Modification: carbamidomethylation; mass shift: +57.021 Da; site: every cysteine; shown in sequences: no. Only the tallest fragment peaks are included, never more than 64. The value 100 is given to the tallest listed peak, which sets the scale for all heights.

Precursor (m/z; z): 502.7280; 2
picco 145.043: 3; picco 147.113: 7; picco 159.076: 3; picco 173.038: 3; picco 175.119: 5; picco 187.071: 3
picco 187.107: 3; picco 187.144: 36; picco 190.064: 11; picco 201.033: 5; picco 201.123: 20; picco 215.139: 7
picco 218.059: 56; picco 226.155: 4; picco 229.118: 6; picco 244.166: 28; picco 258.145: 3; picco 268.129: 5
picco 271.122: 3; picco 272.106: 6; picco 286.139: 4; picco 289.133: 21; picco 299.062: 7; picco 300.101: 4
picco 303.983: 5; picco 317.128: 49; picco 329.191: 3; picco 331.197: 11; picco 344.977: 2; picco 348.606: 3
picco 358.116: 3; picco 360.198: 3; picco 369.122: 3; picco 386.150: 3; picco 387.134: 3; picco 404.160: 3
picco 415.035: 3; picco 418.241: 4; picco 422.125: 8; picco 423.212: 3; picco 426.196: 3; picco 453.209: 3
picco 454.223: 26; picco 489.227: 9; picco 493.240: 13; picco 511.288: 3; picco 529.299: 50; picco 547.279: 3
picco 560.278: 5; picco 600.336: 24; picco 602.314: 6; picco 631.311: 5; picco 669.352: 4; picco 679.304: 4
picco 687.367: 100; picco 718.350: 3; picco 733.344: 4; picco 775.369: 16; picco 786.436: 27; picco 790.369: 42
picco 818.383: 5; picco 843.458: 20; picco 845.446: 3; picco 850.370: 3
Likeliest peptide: unassigned
Measured neutral mass: 1003.441 Da

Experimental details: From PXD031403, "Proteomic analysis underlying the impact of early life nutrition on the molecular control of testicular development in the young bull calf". Source species: Bos taurus. Protein cleavage by trypsin. Mass spectrometer: Q Exactive. Fragmentation method: HCD.